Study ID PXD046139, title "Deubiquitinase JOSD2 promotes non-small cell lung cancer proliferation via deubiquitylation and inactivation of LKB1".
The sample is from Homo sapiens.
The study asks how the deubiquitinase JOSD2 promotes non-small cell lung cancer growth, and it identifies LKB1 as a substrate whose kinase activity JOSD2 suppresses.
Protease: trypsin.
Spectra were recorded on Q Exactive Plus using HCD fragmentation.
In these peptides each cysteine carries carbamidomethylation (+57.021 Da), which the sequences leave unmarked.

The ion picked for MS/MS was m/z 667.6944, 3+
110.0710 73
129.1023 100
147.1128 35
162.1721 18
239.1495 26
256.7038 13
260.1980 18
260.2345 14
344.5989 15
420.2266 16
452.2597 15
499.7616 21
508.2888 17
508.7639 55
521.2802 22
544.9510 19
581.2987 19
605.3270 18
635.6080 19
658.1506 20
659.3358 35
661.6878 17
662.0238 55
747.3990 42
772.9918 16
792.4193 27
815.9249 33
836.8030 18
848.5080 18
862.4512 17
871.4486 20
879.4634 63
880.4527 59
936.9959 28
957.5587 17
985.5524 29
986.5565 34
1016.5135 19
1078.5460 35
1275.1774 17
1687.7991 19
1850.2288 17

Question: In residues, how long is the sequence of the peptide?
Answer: 18 residues long.

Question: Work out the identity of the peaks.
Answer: y1 +K at 147.1128 | y2 +L at 260.1980 | y3 +C at 420.2266 | y4 +T at 521.2802 | y7 +GTI at 792.4193 | y8 +S at 879.4634 | y9 +H at 1016.5135 | y9²⁺ at 508.7639 | y14²⁺ at 747.3990 | y15²⁺ +H at 815.9249 | y16²⁺ +E at 880.4527 | y17²⁺ +I at 936.9959 | b4 at 508.2888 | b8 at 848.5080 | b9 +H at 985.5524 | b11²⁺ +HS at 605.3270 | b16²⁺ at 871.4486 | y1-H2O at 129.1023 | y9-H2O²⁺ at 499.7616 | b16-H2O²⁺ at 862.4512 | a9 at 957.5587 | prec-H2O³⁺ at 661.6878 | prec-NH3³⁺ at 662.0238 | immonium H at 110.0710 | b9 M+1 at 986.5565

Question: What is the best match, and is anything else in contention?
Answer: KIEHGALVHHSGTITCLK (very high)

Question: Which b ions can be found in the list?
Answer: b4, b8, b9, b11 and b16.

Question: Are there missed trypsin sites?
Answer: The number of missed sites is 1: after K1.